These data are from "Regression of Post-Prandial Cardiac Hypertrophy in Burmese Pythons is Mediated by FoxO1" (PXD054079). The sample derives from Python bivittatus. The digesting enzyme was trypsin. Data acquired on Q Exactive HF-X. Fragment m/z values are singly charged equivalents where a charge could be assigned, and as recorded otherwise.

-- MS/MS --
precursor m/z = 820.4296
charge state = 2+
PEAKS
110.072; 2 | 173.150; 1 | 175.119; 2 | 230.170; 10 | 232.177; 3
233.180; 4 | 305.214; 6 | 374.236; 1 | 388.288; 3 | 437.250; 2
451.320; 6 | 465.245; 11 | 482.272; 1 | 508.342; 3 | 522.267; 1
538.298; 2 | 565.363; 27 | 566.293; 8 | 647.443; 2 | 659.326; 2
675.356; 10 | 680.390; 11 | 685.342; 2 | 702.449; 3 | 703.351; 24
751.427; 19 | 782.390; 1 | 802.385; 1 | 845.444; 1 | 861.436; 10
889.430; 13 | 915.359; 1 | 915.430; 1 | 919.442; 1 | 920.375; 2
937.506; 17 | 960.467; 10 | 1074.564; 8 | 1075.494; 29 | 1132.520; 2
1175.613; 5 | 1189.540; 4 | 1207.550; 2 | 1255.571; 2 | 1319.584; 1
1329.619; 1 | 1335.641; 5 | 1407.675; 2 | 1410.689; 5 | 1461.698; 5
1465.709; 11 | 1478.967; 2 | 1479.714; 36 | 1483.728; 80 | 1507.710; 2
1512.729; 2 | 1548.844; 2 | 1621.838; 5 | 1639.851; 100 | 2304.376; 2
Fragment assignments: 451.320 = y1 +K[TMTpro], 508.342 = y2 +G, 565.363 = y3 +G, 680.390 = y4 +D, 751.427 = y5 +A, 937.506 = y6 +W, 1074.564 = y7 +H, 1175.613 = y8 +T, 465.245 = b1 +[TMTpro]-C[Carbamidomethyl], 566.293 = b2 +T, 703.351 = b3 +H, 889.430 = b4 +W, 960.467 = b5 +A, 1075.494 = b6 +D, 1132.520 = b7 +G, 1189.540 = b8 +G, 685.342 = b3-H2O, 437.250 = a1, 538.298 = a2, 675.356 = a3, 861.436 = a4, 1639.851 = precursor, 110.072 = imm. H, 305.214 = whole tag
Leading candidate: [TMTpro]-C[Carbamidomethyl]THWADGGK[TMTpro], firm, 99%
Modified residues: a TMTpro tag on the N-terminus, carbamidomethylation on C1 and a TMTpro tag on K9 | Formula: C59[13C]14H112N16[15N]4O20S | Monoisotopic mass: 1638.8434 Da | Mass error: +0.8 ppm | Bonds covered: 8 of 8 | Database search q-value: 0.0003 | Protein match: formate--tetrahydrofolate ligase (LOC103051435, A0A9F2R4K0) | Residues the ladder does not order: none